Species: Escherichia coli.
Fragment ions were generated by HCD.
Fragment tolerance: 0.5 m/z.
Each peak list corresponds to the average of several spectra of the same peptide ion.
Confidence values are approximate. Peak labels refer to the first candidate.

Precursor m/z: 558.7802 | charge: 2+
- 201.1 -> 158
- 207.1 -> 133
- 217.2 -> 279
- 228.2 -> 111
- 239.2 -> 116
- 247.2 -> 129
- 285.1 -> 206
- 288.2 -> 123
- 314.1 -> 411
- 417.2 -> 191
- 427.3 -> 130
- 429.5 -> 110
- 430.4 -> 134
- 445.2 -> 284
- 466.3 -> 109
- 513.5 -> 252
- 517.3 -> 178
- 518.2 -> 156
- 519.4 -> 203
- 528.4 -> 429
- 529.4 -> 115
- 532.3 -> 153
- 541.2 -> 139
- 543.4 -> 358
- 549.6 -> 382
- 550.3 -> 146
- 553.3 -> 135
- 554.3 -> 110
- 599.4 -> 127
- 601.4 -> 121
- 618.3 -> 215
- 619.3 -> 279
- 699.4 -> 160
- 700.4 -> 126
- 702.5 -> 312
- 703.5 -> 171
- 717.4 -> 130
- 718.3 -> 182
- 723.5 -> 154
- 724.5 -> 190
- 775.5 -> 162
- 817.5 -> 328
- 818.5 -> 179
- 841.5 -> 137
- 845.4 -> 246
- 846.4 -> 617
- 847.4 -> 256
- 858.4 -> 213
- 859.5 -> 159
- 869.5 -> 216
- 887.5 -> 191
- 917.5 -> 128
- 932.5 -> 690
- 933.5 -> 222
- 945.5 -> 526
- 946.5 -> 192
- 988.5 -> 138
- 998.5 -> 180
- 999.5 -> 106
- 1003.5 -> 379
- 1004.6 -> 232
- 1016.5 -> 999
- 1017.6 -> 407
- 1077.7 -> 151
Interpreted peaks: y2 288.2 | y3 417.2 | y4 532.3 | p-H2O 2+ 549.6 | y6 702.5 | y6 M+1 703.5 | y7 817.5 | y7 M+1 818.5 | y8 932.5 | y8 M+1 933.5 | y9 1003.5 | y9 M+1 1004.6
Putative peptide: LADDGLDELR
Chance of being right: 0.99
Molecular formula: C46H77N13O19
Theoretical neutral mass: 1115.5459 Da
Matched intensity: 23%
Organism: Escherichia coli
Residues whose order the peaks leave open: G5-L6, L9-R10